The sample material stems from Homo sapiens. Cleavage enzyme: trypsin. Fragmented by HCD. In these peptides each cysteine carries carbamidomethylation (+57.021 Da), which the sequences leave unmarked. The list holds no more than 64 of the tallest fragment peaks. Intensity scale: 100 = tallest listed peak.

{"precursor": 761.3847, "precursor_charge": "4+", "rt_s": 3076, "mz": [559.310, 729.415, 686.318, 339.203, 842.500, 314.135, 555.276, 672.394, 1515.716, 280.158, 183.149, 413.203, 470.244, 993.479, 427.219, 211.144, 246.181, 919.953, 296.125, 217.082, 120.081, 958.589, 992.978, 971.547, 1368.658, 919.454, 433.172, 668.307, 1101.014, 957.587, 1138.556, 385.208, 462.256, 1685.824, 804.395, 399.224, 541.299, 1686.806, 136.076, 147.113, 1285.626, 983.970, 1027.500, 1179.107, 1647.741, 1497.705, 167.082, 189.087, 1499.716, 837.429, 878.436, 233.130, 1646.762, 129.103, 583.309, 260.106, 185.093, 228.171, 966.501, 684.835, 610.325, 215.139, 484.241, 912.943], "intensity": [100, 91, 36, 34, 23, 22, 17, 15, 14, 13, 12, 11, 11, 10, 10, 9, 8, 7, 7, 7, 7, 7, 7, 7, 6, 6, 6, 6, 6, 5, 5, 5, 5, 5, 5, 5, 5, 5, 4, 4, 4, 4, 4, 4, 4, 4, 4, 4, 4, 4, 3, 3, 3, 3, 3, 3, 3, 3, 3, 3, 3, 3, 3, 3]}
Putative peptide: TDPIQMPYGDVLIHAGDFTELGLPSEVK
Certainty: very high
Modified residues: none | Formula: C137H212N32O44S | Monoisotopic mass: 3041.5056 Da | Matched intensity: 78% | Cleavages seen: 13 of 27 | Source protein: Metallophosphoesterase domain-containing protein 1 (MPPED1, O15442) | Taxon: Homo sapiens | Neutral mass: 3041.510 Da
Assignments: imm. F (120.08), y1-H2O (129.10), imm. Y (136.08), y1 (147.11), internal-PS-H2O (167.08), internal-PI-CO (183.15), internal-PS (185.09), a2 (189.09), internal-PI (211.14), b2 (217.08), y2-H2O (228.17), y2 (246.18), internal-QM (260.11), y5^2 (280.16), b3-H2O (296.13), b3 (314.14), internal-PIQ (339.20), internal-GDVL (385.21), a4 (399.22), internal-PSEV (413.20), b4 (427.22), internal-PYGD (433.17), y4 (462.26), internal-PIQM (470.24), y5-H2O (541.30), b5 (555.28), y5 (559.31), b6-H2O (668.31), y6 (672.39), b6 (686.32), y7 (729.42), y8 (842.50), y9 (971.55), b20^2 (1101.01), y22^2 (1179.11)